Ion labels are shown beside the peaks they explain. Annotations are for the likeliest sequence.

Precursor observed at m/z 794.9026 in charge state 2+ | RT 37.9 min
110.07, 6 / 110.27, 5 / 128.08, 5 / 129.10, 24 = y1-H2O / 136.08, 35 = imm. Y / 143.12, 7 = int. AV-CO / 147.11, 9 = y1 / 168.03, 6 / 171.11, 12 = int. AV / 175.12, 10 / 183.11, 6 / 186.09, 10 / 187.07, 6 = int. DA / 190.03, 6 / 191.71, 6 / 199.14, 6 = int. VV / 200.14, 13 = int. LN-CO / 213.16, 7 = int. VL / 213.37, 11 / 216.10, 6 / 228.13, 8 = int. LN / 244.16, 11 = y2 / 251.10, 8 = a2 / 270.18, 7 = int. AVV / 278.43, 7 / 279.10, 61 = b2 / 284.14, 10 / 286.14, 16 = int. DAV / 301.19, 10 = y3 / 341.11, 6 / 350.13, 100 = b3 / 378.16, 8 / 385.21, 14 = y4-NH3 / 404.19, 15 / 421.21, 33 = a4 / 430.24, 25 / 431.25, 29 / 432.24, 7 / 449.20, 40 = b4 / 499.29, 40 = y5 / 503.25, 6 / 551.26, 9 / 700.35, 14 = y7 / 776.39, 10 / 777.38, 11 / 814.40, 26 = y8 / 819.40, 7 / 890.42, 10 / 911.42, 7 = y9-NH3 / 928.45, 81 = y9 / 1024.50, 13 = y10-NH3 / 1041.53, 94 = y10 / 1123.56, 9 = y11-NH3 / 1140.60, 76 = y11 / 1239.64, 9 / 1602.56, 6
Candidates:
- YDAVVLNNSNPTGPK (99%)
Mods: none
Molecular formula: C69H109N19O24
Calculated mass: 1587.7893 Da
Cleavages seen: 11 of 14
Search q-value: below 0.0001
Order not shown by the fragments: Y1-D2, S9-N10, P11-T12

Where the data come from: Material from Maribacter sp. MAR_2009_72 was analysed. Sample details: strain: MAR_2009_72 (DSM 29384); material: cells; medium: HaHa_100V with 0.3 g/L casamino acids; treatment: galactose; dose: 2 g/L; time: harvest at OD600 0.25. The digestion used trypsin. The instrument was Q Exactive HF, and the fragmentation method was HCD.